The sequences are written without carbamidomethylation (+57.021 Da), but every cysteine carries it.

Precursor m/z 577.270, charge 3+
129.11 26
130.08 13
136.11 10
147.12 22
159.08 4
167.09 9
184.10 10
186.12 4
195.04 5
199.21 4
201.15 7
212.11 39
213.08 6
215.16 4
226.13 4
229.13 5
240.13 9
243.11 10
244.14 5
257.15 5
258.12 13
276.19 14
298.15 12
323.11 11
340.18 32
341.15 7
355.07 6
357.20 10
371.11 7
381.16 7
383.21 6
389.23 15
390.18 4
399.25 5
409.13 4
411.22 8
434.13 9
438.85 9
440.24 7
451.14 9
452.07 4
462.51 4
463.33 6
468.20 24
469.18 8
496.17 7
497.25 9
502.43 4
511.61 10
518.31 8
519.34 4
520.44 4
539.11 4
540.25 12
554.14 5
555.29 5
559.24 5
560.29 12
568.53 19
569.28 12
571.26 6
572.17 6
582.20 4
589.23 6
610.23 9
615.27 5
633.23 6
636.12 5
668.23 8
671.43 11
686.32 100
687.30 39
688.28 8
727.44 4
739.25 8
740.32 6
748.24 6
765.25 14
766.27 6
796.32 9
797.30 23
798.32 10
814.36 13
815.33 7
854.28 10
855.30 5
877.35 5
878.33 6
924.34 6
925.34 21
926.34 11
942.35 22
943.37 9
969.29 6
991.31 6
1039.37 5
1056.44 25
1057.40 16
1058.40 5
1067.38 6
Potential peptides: {"[Gln->pyro-Glu]-QRDNLEDDKEDLEK": 0.99}
Modified residues: cyclisation to pyroglutamate on the N-terminus | Calculated monoisotopic mass: 1728.7802 Da | Bond coverage: 10 of 13 | Precursor neutral mass: 1728.788 Da
Peak identities: [(129.11, "y1-H2O"), (147.12, "y1"), (240.13, "a2"), (258.12, "y2-H2O"), (276.19, "y2"), (383.21, "b3"), (389.23, "y3"), (390.18, "y3 M+1"), (438.85, "y7^2"), (497.25, "b4"), (540.25, "b9-H2O^2 or y13^3"), (610.23, "b5"), (615.27, "y5-H2O"), (633.23, "y5"), (671.43, "b11^2"), (739.25, "b6"), (854.28, "b7"), (855.30, "b7 M+1"), (969.29, "b8")]

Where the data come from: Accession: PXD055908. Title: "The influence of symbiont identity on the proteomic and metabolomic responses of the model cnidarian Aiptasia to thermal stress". This one is from Exaiptasia diaphana. The sample: material: host tissue fraction (symbionts removed). Proteolytic enzyme: trypsin. The instrument was Orbitrap Fusion Lumos, and the fragmentation method was HCD. MS2 resolution: low (0.5 m/z tolerance).